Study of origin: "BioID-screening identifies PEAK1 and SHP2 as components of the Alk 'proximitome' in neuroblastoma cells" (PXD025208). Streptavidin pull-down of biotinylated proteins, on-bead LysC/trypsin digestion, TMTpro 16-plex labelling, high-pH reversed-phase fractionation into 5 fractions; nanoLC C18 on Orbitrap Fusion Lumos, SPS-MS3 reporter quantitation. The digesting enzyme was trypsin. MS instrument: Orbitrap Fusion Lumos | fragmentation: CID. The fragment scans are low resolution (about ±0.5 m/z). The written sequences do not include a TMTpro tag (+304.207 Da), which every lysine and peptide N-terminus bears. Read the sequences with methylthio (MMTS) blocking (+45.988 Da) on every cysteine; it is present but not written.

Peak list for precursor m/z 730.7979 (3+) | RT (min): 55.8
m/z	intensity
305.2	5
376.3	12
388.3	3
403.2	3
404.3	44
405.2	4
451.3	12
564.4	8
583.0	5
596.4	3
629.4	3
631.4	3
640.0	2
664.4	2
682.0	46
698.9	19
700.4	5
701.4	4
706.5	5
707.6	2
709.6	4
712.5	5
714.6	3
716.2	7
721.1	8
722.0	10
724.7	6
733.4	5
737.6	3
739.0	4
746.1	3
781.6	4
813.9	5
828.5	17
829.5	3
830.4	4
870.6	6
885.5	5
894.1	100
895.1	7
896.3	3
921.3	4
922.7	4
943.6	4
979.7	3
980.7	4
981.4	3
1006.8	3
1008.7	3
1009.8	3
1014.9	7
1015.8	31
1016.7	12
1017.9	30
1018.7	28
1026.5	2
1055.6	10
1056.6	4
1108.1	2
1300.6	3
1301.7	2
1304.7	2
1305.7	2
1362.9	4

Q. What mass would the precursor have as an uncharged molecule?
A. The value is 2189.372 Da, the product of (m/z − 1.00728) and 3.

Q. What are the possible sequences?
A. VPQAQPTKPALK, 99%

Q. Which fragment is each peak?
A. 376.3 [a1], 404.3 [b1], 405.2 [b1 iso1], 451.3 [y1], 564.4 [y2], 629.4 [b3], 682.0 [y7++], 700.4 [b4], 714.6 [y4-H2O], 746.1 [y8++], 781.6 [y9++], 828.5 [b5], 829.5 [b5 iso1], 870.6 [b11++], 894.1 [y11++], 1026.5 [b7], 1362.9 [y7]

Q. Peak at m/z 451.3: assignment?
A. mz=451.3; ion=y1; description=the last residue (K), charge 1+

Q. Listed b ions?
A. b1, b3, b4, b5, b7 and b11.

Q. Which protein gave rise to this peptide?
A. Double-stranded RNA-binding protein Staufen homolog 1 (STAU1, O95793), residues 356 to 367.